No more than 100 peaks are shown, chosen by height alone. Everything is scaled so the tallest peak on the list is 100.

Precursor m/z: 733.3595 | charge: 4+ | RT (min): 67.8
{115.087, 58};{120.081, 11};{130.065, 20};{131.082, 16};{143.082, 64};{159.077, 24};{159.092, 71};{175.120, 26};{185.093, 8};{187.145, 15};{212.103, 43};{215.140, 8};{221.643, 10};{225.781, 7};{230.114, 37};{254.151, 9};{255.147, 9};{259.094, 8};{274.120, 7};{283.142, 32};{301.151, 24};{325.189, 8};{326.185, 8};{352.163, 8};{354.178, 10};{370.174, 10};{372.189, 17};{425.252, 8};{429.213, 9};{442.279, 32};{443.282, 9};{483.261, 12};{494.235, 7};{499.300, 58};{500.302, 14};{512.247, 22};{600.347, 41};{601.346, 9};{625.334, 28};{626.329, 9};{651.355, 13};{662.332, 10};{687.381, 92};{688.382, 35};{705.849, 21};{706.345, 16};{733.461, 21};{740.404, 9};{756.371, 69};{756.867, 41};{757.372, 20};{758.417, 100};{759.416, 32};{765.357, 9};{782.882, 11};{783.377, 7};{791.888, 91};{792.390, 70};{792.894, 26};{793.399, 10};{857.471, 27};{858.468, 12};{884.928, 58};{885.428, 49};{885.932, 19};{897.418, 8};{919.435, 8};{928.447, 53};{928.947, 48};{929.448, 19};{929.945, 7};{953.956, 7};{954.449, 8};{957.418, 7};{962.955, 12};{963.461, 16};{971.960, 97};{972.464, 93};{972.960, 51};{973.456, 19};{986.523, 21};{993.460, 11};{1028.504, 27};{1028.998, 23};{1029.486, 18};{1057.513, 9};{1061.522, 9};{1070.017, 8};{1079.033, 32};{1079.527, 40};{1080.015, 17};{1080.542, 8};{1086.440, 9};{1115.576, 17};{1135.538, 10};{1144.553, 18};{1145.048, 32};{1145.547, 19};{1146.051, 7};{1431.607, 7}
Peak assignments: 175.120 is y1 +R, 442.279 is y4 +PGI, 221.643 is y4++, 499.300 is y5 +G, 600.347 is y6 +T, 687.381 is y7 +S, 758.417 is y8 +A, 986.523 is y10 +EV, 662.332 is y13++ +SVE[+21.9819], 705.849 is y14++ +S, 756.371 is y15++ +T, 791.888 is y16++ +A, 884.928 is y17++ +W, 928.447 is y18++ +S, 971.960 is y19++ +S, 1028.504 is y20++ +L, 1079.033 is y21++ +T, 1144.553 is y22++ +M, 143.082 is b2 +AA, 230.114 is b3 +S, 301.151 is b4 +A, 372.189 is b5 +A, 429.213 is b6 +G, 425.252 is y4-NH3, 740.404 is y8-H2O, 782.882 is y16-H2O++, 919.435 is y18-H2O++, 962.955 is y19-H2O++, 1070.017 is y21-H2O++, 1135.538 is y22-H2O++, 212.103 is b3-H2O, 283.142 is b4-H2O, 354.178 is b5-H2O, 512.247 is b7-H2O, 625.334 is b8-H2O, 115.087 is a2, 131.082 is int AS-CO, 159.077 is int AS, 187.145 is int TI-CO, 215.140 is int TI, 274.120 is int SW, 325.189 is int GPGI, 159.092 is immonium W, 443.282 is y4 13C, 500.302 is y5 13C, 601.346 is y6 13C, 688.382 is y7 13C, 706.345 is y14++ 13C, 756.867 is y15++ 13C, 757.372 is y15++ 13C2, 759.416 is y8 13C, 783.377 is y16-H2O++ 13C, 792.390 is y16++ 13C, 792.894 is y16++ 13C2, 793.399 is y16++ 13C3, 885.428 is y17++ 13C, 885.932 is y17++ 13C2, 928.947 is y18++ 13C, 929.448 is y18++ 13C2, 929.945 is y18++ 13C3, 963.461 is y19-H2O++ 13C, 972.464 is y19++ 13C, 972.960 is y19++ 13C2, 973.456 is y19++ 13C3, 1028.998 is y20++ 13C, 1079.527 is y21++ 13C, 1145.048 is y22++ 13C, 1145.547 is y22++ 13C2, 1146.051 is y22++ 13C3
First choice: AASAAGTIMTLSSWATSSVEEVASTGPGIR + a sodium ion in place of a proton (+21.982 Da) (site open) (strong, 90%)
Neutral mass: 2929.409 Da

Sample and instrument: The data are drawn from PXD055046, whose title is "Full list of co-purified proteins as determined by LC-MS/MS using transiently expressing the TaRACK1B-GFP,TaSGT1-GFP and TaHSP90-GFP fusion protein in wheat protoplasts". Organism(s): Triticum aestivum. Enzyme: trypsin. Ions fragmented via HCD.